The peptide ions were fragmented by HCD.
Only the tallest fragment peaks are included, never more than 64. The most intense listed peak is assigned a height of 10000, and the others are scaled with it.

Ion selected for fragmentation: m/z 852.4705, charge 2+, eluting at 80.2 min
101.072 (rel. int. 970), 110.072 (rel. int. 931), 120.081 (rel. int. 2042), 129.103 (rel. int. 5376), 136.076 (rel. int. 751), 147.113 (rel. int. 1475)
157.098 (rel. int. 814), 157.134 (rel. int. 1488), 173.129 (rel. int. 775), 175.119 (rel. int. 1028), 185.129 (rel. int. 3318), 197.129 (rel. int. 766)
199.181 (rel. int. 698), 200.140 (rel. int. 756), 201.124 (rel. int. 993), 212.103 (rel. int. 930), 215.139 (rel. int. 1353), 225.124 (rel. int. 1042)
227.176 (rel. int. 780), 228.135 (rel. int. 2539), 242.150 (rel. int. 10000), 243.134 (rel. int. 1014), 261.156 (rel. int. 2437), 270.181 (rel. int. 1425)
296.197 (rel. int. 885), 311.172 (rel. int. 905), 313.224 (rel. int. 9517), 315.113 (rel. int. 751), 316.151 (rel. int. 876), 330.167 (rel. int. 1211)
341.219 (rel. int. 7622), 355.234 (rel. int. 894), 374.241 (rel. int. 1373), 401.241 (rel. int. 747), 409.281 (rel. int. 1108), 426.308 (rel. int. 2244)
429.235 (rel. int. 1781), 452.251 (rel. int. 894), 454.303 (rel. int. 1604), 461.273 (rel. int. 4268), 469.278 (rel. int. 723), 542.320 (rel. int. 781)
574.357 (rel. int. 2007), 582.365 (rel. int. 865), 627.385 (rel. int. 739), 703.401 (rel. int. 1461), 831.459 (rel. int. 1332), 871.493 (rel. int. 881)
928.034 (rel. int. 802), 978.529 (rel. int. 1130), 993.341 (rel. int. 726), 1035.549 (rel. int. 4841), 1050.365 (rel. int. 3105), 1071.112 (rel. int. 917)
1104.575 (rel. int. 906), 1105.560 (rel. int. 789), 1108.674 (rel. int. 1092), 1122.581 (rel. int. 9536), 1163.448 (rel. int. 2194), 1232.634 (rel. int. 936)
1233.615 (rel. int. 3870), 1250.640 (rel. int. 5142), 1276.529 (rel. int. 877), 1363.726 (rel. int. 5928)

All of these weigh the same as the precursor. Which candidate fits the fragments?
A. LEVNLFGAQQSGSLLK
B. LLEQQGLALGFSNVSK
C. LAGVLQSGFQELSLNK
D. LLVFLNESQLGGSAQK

Option C. Ion matches (b and y): 2 for A, 2 for B, 17 for C and 2 for D.

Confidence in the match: near certain, 99%
Identified fragments: Q immonium 101.072, F immonium 120.081, y1-H2O 129.103, y1 147.113, int. GV 157.098, a2 157.134, int. LS-CO 173.129, b2 185.129, int. LN-CO 200.140, int. LS 201.124, int. EL-CO 215.139, int. EL-H2O 225.124, int. LN 228.135, b3 242.150, int. EL 243.134, y2 261.156, int. GVL 270.181, a4 313.224, int. ELS 330.167, b4 341.219, y3 374.241, a5 426.308, b5 454.303, y4 461.273, y5 574.357, b6 582.365, y6 703.401, y7 831.459, y8 978.529, y9 1035.549, y10-H2O 1104.575, y10-NH3 1105.560, y10 1122.581, y11-H2O 1232.634, y11-NH3 1233.615, y11 1250.640, y12 1363.726